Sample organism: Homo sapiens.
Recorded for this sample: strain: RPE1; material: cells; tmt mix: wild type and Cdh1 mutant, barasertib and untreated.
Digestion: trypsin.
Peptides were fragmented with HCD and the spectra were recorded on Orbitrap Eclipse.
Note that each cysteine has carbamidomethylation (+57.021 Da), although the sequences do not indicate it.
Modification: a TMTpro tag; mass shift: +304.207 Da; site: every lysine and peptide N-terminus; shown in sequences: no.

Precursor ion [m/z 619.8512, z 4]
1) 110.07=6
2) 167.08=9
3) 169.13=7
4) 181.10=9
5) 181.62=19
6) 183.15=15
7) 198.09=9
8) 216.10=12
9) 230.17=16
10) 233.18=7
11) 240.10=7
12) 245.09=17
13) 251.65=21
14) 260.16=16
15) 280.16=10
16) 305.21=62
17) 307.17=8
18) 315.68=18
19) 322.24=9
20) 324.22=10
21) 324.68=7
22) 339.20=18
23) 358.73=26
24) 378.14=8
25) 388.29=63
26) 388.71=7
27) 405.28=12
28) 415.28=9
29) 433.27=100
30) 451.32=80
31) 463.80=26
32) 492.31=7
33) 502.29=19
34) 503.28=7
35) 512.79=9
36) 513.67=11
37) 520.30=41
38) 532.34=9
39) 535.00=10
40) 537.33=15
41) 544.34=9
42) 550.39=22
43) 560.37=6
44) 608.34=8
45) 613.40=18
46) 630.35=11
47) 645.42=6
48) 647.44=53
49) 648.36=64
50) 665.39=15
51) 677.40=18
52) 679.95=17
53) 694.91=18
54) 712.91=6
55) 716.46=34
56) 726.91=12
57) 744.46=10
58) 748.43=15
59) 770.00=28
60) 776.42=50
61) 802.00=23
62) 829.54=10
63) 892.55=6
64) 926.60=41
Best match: QSQQPM(ox)KPIS(ph)PVK 99%
Mods: oxidation on M6 and phosphorylation on S10
Molecular formula: C88[13C]21H186N21[15N]6O32PS
Calculated monoisotopic mass: 2475.3742 Da
Precursor error: +0.6 ppm
Explained intensity: 65%
Protein: TP53-binding protein 1 (TP53BP1, Q12888)
Organism: Homo sapiens
Precursor neutral mass: 2475.376 Da
Fragment matches:
1) 110.07=6 (?)
2) 167.08=9 (?)
3) 169.13=7 (?)
4) 181.10=9 (?)
5) 181.62=19 (?)
6) 183.15=15 (?)
7) 198.09=9 (internal SQ-18)
8) 216.10=12 (internal SQ)
9) 230.17=16 (?)
10) 233.18=7 (?)
11) 240.10=7 (?)
12) 245.09=17 (internal PM(ox))
13) 251.65=21 (?)
14) 260.16=16 (?)
15) 280.16=10 (?)
16) 305.21=62 (cleaved tag)
17) 307.17=8 (?)
18) 315.68=18 (?)
19) 322.24=9 (?)
20) 324.22=10 (y3(2+))
21) 324.68=7 (?)
22) 339.20=18 (?)
23) 358.73=26 (y4-98(2+))
24) 378.14=8 (internal PIS(ph))
25) 388.29=63 (?)
26) 388.71=7 (?)
27) 405.28=12 (a1)
28) 415.28=9 (y5-98(2+))
29) 433.27=100 (b1)
30) 451.32=80 (y1)
31) 463.80=26 (y6-98(2+))
32) 492.31=7 (a2)
33) 502.29=19 (b2-18)
34) 503.28=7 (b2-17)
35) 512.79=9 (y6(2+))
36) 513.67=11 (?)
37) 520.30=41 (b2)
38) 532.34=9 (?)
39) 535.00=10 (?)
40) 537.33=15 (?)
41) 544.34=9 (?)
42) 550.39=22 (y2)
43) 560.37=6 (?)
44) 608.34=8 (?)
45) 613.40=18 (?)
46) 630.35=11 (b3-18)
47) 645.42=6 (?)
48) 647.44=53 (y3)
49) 648.36=64 (b3)
50) 665.39=15 (?)
51) 677.40=18 (internal PM(ox)K)
52) 679.95=17 (y7-98(2+))
53) 694.91=18 (?)
54) 712.91=6 (?)
55) 716.46=34 (y4-98)
56) 726.91=12 (b7(2+))
57) 744.46=10 (?)
58) 748.43=15 (a4)
59) 770.00=28 (?)
60) 776.42=50 (b4)
61) 802.00=23 (y9-98(2+))
62) 829.54=10 (y5-98)
63) 892.55=6 (?)
64) 926.60=41 (y6-98)